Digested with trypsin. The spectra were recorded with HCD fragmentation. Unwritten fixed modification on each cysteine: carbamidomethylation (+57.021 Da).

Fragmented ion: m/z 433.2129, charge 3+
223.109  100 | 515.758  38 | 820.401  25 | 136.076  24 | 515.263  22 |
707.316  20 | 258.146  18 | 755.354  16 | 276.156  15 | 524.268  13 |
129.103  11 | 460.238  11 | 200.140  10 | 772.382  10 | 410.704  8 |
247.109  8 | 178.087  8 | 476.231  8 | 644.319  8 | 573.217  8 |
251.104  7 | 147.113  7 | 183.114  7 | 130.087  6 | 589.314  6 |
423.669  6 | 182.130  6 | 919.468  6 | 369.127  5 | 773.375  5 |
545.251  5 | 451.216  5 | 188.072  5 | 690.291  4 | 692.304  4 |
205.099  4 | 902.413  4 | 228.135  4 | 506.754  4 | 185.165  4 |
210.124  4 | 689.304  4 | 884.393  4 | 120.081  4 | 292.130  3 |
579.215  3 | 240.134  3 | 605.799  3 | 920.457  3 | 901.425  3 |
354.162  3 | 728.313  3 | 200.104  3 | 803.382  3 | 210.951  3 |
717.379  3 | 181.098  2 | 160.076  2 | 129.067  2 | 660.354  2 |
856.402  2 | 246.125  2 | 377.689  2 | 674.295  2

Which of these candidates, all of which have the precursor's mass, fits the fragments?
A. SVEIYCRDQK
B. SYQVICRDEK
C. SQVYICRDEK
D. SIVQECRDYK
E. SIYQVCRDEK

B, sequence SYQVICRDEK. Compare the matched b and y ions: 2 for A, 11 for B, 7 for C, 2 for D and 5 for E.

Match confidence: very high
Labelled peaks: 147.113 is y1 +K | 276.156 is y2 +E | 707.316 is y5 +CRD | 354.162 is y5^2 | 820.401 is y6 +I | 410.704 is y6^2 | 919.468 is y7 +V | 460.238 is y7^2 | 524.268 is y8^2 +Q | 605.799 is y9^2 +Y | 251.104 is b2 +SY | 129.103 is y1-18 | 130.087 is y1-17 | 258.146 is y2-18 | 689.304 is y5-18 | 690.291 is y5-17 | 803.382 is y6-17 | 515.263 is y8-18^2 | 515.758 is y8-17^2 | 223.109 is a2 | 200.140 is int(QV-28) | 228.135 is int(QV) | 292.130 is int(YQ) | 545.251 is int(ICRD) | 136.076 is Y immonium